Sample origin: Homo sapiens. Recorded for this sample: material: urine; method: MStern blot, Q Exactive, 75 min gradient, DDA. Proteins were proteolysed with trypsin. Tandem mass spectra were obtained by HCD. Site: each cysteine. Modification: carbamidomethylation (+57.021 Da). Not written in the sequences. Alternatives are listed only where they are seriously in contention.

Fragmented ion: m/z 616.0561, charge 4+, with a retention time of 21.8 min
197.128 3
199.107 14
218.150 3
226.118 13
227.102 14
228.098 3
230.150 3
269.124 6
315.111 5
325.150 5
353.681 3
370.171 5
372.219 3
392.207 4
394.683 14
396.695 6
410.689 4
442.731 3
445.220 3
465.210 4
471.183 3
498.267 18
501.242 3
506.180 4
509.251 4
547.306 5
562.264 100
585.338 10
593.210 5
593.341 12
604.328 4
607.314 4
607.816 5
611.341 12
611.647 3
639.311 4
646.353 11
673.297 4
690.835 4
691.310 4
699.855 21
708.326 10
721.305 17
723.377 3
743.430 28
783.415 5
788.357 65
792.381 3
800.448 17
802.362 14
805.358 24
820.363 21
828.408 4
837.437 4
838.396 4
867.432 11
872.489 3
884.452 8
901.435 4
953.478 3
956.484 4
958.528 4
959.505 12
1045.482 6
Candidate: EPCHSKVPQPGNTKIPEPGCTK (confidence 0.90)
Mods: only the fixed ones; Precursor mass error: +2.6 ppm; Explained intensity: 60%; Bonds covered: 8 of 21; Taxon: Homo sapiens; Precursor neutral mass: 2460.195 Da
Peak assignments:
197.128 internal VP
199.107 a2
226.118 internal PQ
227.102 b2
230.150 y2-H2O
269.124 internal PGN
315.111 internal PGC
370.171 internal PGNT
394.683 y7^2+
410.689 b7-H2O^2+
465.210 y4
498.267 internal PGNTK
506.180 b4-H2O
562.264 y5
593.210 b5-H2O
673.297 y6-H2O
691.310 y6
699.855 y13^2+
708.326 b13-NH3^2+
721.305 b6-H2O
788.357 y7
820.363 b7-H2O
828.408 b15-H2O^2+
837.437 b15^2+
838.396 b7
901.435 y8
1045.482 b9-H2O